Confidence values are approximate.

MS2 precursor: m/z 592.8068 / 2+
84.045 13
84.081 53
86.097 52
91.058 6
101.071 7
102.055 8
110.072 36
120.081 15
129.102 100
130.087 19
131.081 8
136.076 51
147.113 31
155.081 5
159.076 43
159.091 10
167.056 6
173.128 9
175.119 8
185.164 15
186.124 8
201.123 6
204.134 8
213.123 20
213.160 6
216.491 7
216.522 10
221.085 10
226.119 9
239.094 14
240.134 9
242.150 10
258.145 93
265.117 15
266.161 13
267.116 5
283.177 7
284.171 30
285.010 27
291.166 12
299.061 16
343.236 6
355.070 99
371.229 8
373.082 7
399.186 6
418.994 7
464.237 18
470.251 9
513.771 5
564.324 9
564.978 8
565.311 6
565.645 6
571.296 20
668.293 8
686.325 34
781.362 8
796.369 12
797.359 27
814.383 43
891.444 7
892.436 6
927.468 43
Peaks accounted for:
y1 +K: 147.11
y2 +H: 284.17
y3 +W: 470.25
y4 +T: 571.30
y5 +D: 686.33
y6 +Q: 814.38
y7 +I: 927.47
y7(2+): 464.24
y8(2+) +V: 513.77
b2 +TG: 159.08
b3 +V: 258.15
b4 +I: 371.23
y1-H2O: 129.10
y1-NH3: 130.09
y2-H2O: 266.16
y6-H2O: 796.37
y6-NH3: 797.36
y6-NH3(2+): 399.19
b3-H2O: 240.13
a2: 131.08
a4: 343.24
VI-CO internal: 185.16
VI internal: 213.16
IQ internal: 242.15
immonium Q-NH3: 84.05
immonium K-NH3: 84.08
immonium L/I: 86.10
immonium Q: 101.07
immonium H: 110.07
immonium W: 159.09
Peptide candidates:
#1 TGVIQDTWHK (very strong, 99%)
Mass error: +0.4 ppm
Backbone bonds with an ion: 8 of 9
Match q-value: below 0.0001
Protein match: Ribosome-binding protein 1 (Rrbp1, Q99PL5)
Protein's organism: Mus musculus
Observed mass: 1183.599 Da
Order not fixed by the main ion series: T1-G2

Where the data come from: organism=Mus musculus. The sample: strain: NRAS-mutated mouse melanoma cells; material: cultured melanoma cells; medium: HAM F-12 with 10% fetal bovine serum; extract: anti-ARAF immunoprecipitation, on-bead tryptic digest. enzyme=trypsin. Precursors were fragmented using HCD; instrument: Q Exactive HF-X.